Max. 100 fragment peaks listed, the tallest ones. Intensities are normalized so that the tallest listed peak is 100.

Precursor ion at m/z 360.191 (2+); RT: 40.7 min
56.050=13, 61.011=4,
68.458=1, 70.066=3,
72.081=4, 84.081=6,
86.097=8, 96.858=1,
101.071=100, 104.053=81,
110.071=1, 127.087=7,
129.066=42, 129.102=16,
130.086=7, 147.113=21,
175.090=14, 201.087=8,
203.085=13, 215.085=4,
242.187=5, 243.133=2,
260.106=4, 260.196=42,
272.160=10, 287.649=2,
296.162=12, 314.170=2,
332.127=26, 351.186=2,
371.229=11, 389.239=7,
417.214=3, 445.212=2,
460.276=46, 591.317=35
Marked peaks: 147.113: y1; 260.196: y2; 389.239: y3; 460.276: y4; 591.317: y5; 296.162: y5++; 129.066: b2; 260.106: b3; 129.102: y1-H2O; 130.086: y1-NH3; 242.187: y2-H2O; 371.229: y3-H2O; 287.649: y5-NH3++; 101.071: a2; 351.186: p-H2O++; 175.090: int AM-CO; 201.087: int AE; 203.085: int AM; 243.133: int EL; 314.170: int AEL; 332.127: int MAE; 445.212: int MAEL; 84.081: immonium K-NH3; 86.097: immonium L/I; 104.053: immonium M
First choice: GAMAELK
Confidence: firm
PTMs: none
Molecular formula: C30H54N8O10S
Matched intensity: 91%
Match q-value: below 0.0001
Protein: Bifunctional protein PutA (putA, Q9I5F6)
Taxon: Pseudomonas aeruginosa
Neutral mass: 718.367 Da
Residues the ladder does not order: G1-A2

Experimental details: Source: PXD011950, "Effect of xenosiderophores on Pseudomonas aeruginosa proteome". The sample originates from Pseudomonas aeruginosa PAO1. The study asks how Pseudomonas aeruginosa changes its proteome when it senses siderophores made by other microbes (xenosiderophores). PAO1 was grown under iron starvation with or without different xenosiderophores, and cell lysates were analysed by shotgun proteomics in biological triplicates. Sample conditions: strain: PAO1; material: cell lysate; medium: iron-starvation medium. The proteins had been digested by trypsin. MS instrument: Q Exactive.